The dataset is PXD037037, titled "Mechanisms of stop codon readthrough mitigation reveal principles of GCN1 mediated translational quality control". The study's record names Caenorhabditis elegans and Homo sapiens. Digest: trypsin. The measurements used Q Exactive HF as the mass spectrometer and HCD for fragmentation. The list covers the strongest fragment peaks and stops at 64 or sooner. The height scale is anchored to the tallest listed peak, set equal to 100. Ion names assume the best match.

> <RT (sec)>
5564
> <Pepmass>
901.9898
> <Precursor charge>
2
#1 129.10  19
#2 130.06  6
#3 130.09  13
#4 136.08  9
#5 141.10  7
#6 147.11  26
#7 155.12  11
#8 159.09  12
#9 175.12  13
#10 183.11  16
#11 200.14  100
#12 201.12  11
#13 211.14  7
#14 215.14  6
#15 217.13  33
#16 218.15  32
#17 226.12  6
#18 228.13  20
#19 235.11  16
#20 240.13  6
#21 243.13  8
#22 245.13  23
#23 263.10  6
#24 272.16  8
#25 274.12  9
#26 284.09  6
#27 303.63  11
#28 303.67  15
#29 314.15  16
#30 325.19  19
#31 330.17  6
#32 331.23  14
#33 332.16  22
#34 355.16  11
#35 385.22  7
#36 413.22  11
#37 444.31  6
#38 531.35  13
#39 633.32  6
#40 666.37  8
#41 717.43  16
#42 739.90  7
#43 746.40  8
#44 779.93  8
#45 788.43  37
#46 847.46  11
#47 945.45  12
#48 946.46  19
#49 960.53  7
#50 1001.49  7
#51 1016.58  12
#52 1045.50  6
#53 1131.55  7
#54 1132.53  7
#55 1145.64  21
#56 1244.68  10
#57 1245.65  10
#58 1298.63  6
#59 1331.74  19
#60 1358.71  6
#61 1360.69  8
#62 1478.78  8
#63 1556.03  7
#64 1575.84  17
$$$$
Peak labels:
y1-H2O	129.10
y1-NH3	130.09
y1	147.11
immonium W	159.09
a2	200.14
y2-NH3	201.12
int. LP	211.14
int. PF-CO	217.13
y2	218.15
b2	228.13
int. FS	235.11
int. PF	245.13
int. WS	274.12
int. PFS-H2O	314.15
b3	325.19
y3	331.23
int. PFS	332.16
y4	444.31
y5	531.35
y11++	666.37
y6	717.43
y12++	739.90
y13-NH3++	779.93
y13++	788.43
y8	1016.58
y9	1145.64
y10	1244.68
y11	1331.74
y12	1478.78
y13	1575.84
Candidates:
1. NLPFSVENK[+57.0215]WSLLAK: 0.75